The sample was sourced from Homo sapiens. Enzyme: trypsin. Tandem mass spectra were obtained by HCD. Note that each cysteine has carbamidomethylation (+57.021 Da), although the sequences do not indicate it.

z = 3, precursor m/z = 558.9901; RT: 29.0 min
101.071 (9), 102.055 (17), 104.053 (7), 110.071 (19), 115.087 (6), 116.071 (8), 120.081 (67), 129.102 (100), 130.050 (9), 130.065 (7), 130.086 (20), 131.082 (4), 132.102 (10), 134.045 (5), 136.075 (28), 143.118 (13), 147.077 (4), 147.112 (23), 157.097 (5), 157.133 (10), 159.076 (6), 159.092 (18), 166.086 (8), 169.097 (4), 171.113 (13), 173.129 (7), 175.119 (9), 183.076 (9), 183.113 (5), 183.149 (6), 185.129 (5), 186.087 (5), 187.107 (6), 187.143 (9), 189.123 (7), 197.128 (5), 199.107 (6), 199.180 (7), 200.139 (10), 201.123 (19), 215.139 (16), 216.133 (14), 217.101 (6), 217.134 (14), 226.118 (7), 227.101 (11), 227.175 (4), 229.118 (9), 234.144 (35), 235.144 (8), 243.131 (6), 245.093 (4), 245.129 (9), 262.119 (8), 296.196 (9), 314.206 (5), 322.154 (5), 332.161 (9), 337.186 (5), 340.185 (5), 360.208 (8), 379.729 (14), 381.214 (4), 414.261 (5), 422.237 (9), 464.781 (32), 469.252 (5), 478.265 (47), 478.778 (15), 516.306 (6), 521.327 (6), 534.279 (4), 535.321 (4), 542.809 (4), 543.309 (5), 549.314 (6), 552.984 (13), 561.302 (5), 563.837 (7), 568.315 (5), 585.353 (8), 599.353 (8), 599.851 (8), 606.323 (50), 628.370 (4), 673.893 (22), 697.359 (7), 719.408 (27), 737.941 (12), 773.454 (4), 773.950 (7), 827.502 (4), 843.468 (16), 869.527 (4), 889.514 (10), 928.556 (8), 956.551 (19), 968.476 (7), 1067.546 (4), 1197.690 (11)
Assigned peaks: y1 +K at 147.112, y2 +S at 234.144, y3 +F at 381.214, y4 +P at 478.265, y6 +GA at 606.323, y7 +I at 719.408, y7++ at 360.208, y9 +GI at 889.514, y13++ at 673.893, y14++ +K at 737.941, y15++ +A at 773.454, b1 +[Acetyl]-S at 130.050, b6++ at 337.186, b8 +IG at 843.468, b8++ at 422.237, b9 +I at 956.551, b9++ at 478.778, b10++ +I at 535.321, b11++ +G at 563.837, b12 +A at 1197.690, b12++ at 599.353, y1-H2O at 129.102, y1-NH3 at 130.086, y2-H2O at 216.133, b2-H2O at 183.076, a1 at 102.055, a9 at 928.556, p-H2O+++ at 552.984, internal IG-CO at 143.118, internal AP at 169.097, internal IG at 171.113, internal TI-CO at 187.143, internal TI-H2O at 197.128, internal II-CO at 199.180, internal AK at 200.139, internal TI at 215.139, internal PF-CO at 217.134, internal GAP at 226.118, internal II at 227.175, internal PF at 245.129, internal PFS at 332.161, F immonium at 120.081, b12++ M+1 at 599.851, y15++ M+1 at 773.950
Best candidate: [Acetyl]-SAKSRTIGIIGAPFSK
Confidence: 0.99
Competing matches: n/a
Elemental formula: C75H127N21O22; Precursor mass error: +1.2 ppm; Backbone bonds with an ion: 13 of 15; Protein's organism: Homo sapiens; Precursor neutral mass: 1673.948 Da; Residues the ladder does not order: S4-T6